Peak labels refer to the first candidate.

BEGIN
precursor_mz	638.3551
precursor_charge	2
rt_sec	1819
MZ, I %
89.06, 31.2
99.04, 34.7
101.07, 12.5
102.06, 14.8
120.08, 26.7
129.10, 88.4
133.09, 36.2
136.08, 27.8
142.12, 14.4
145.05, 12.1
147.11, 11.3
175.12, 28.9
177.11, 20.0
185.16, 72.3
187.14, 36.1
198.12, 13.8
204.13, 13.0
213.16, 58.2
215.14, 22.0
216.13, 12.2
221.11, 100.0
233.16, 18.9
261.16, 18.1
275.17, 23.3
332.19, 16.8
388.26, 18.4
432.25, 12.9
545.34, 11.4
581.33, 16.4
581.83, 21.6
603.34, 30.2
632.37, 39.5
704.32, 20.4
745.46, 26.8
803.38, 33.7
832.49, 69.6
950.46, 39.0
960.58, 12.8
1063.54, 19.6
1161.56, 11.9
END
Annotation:
  101.07 imm(Q)
  102.06 imm(E)
  120.08 imm(F)
  129.10 y1-H2O
  147.11 y1
  185.16 a2
  213.16 b2
  275.17 y2
  332.19 y3
  704.32 y6
  803.38 y7
  950.46 y8
  1063.54 y9
Putative peptide: LVIFVEQDGQK
P(correct): 90%
Modifications: none | Monoisotopic mass: 1274.6871 Da | Matched intensity: 38% | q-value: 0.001

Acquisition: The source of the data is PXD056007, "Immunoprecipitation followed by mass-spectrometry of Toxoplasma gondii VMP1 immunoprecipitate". The sample is from Toxoplasma gondii RH. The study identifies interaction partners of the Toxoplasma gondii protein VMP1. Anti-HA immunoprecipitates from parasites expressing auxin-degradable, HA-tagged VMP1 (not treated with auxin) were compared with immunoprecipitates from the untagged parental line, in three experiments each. Proteins were cut into peptides with trypsin. Fragment spectra were generated by HCD and measured on Q Exactive HF.